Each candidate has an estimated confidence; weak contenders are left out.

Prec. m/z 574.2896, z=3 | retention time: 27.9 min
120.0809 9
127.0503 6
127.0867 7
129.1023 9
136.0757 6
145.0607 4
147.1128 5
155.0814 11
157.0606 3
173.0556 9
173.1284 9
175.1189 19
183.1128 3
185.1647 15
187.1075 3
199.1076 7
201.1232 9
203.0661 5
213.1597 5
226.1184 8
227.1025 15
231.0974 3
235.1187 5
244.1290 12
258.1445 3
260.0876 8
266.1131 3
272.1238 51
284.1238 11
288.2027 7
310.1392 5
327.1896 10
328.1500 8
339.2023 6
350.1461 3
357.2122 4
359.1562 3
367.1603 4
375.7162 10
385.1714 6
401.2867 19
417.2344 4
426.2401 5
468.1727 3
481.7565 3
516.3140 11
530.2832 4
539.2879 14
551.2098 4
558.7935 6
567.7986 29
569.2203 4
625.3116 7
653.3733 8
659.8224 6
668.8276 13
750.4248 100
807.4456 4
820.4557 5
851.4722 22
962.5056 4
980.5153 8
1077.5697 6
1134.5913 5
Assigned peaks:
175.1189,y1
288.2027,y2
401.2867,y3
516.3140,y4
653.3733,y5
327.1896,y5²⁺
750.4248,y6
375.7162,y6²⁺
851.4722,y7
426.2401,y7²⁺
980.5153,y8
1077.5697,y9
539.2879,y9²⁺
1134.5913,y10
567.7986,y10²⁺
625.3116,y11²⁺
668.8276,y12²⁺
173.0556,b2
272.1238,b3
417.2344,y7-H2O²⁺
962.5056,y8-H2O
481.7565,y8-H2O²⁺
530.2832,y9-H2O²⁺
558.7935,y10-H2O²⁺
659.8224,y12-H2O²⁺
145.0607,a2
244.1290,a3
127.0867,int(GP-CO)
155.0814,int(GP)
173.1284,int(IS-CO)
183.1128,int(IS-H2O)
185.1647,int(VI-CO)
199.1076,int(TP)
201.1232,int(IS)
203.0661,int(SD)
213.1597,int(VI)
227.1025,int(PE)
231.0974,int(ET)
235.1187,int(PH)
260.0876,int(SDG)
266.1131,int(GPE-H2O)
284.1238,int(GPE)
310.1392,int(PET-H2O)
328.1500,int(PET)
350.1461,int(PHD)
385.1714,int(GPET)
Best hit: GDVISDGPETPHDILR (confidence 99%)
Modifications: none | Formula: C73H117N21O27 | Calculated mass: 1719.8428 Da | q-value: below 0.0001 | Organism: Aliivibrio salmonicida

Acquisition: The sample analysed here came from Aliivibrio salmonicida LFI1238. The study tests whether the fish pathogen Aliivibrio salmonicida LFI1238 can degrade and use chitin despite gene decay in its chitinolytic pathway. Proteomics was done on cultures grown on beta-chitin as the sole carbon source, split into supernatant, cell pellet and substrate-bound fractions, to detect the chitinase and lytic polysaccharide monooxygenases. Sample details: strain: LFI1238; medium: minimal medium with 1% beta-chitin as sole carbon source; time: mid-exponential phase. Proteolytic enzyme: trypsin. The instrument in this experiment was Q Exactive; ions were fragmented by HCD.